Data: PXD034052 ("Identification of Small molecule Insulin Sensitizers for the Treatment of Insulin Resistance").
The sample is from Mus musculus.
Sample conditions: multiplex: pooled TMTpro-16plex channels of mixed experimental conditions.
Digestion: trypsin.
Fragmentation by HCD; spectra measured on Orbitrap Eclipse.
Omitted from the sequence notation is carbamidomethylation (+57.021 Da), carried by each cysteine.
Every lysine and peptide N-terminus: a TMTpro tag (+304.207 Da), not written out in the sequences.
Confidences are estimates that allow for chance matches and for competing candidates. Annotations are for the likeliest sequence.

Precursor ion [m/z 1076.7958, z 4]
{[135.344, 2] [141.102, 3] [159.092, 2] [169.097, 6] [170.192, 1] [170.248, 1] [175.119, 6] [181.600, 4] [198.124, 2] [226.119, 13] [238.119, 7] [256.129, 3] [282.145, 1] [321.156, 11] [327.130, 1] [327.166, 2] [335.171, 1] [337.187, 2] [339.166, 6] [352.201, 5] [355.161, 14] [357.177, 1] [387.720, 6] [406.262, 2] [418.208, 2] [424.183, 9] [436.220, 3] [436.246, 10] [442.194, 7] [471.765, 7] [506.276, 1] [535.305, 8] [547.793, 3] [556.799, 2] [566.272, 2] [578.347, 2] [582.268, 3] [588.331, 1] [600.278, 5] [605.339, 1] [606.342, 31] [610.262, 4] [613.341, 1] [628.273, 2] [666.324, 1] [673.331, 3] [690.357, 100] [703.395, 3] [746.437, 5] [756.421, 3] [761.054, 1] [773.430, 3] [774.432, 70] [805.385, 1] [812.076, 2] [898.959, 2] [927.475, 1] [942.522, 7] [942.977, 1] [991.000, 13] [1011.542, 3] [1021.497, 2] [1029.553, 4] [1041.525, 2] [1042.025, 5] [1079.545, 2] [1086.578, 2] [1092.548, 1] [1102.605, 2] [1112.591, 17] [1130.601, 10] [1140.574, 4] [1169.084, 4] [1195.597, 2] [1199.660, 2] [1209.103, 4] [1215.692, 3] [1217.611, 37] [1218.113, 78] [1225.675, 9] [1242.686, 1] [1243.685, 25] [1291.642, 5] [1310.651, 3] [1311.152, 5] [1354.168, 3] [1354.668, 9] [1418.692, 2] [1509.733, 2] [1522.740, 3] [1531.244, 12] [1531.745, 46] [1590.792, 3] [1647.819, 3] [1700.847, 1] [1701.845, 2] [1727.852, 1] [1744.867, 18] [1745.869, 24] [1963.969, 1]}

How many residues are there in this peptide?
Its length is 38 residues.

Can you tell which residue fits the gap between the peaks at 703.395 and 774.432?
The match is alanine (A): gap 71.037, residue mass 71.037.

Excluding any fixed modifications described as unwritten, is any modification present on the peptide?
Nope.

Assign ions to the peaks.
  690.357 y6
  1218.113 y23²⁺ 13C
  774.432 b5
  1217.611 y23²⁺
  606.342 b3
  1243.685 b10
  1112.591 b9-H2O
  355.161 internal PQE
  226.119 internal PQ
  991.000 y18²⁺
  1531.244 y28²⁺
  1130.601 b9
  1225.675 b10-H2O
  1354.668 y25²⁺ 13C
  535.305 b2
  942.522 b7
  442.194 internal PQES
  238.119 internal PAS-H2O
  175.119 y1
  169.097 internal AP
  746.437 a5
  1311.152 y24²⁺ 13C
  1042.025 y19²⁺ 13C
  1209.103 y23-NH3²⁺
  1029.553 b8
  1169.084 y22²⁺
  1140.574 y21²⁺
  703.395 b4
  141.102 internal AP-CO
  673.331 y6-NH3
  1354.168 y25²⁺
  1310.651 y24²⁺
  1215.692 a10
  1522.740 y28-NH3²⁺
  256.129 internal PAS
  756.421 b5-H2O
  1011.542 b8-H2O
  812.076 y23³⁺
  337.187 internal APAP
  159.092 imm W
  1041.525 y19²⁺
  406.262 b1
  898.959 y16²⁺
  628.273 internal PQESW
  578.347 a3
  327.166 internal APAS
  198.124 internal PQ-CO
  1418.692 y26²⁺
  1102.605 a9
  1700.847 b30²⁺
  282.145 internal PSP
  1092.548 y30³⁺
  588.331 b3-H2O
  805.385 y7
  357.177 internal PAST
  1963.969 y18-NH3
  666.324 internal PPWAVD

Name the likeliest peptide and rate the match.
- TEAPAPASTIPQESWPGPTTPSPTSRPPWAVDPAFAER (prob. 99%)

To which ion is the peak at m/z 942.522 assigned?
The ion b7 accounts for m/z 942.522: the first 7 residues (TEAPAPA), charge 1+.

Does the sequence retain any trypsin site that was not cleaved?
Zero.

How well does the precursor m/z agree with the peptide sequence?
We calculate m/z 1076.7950, so the error is +0.7 ppm.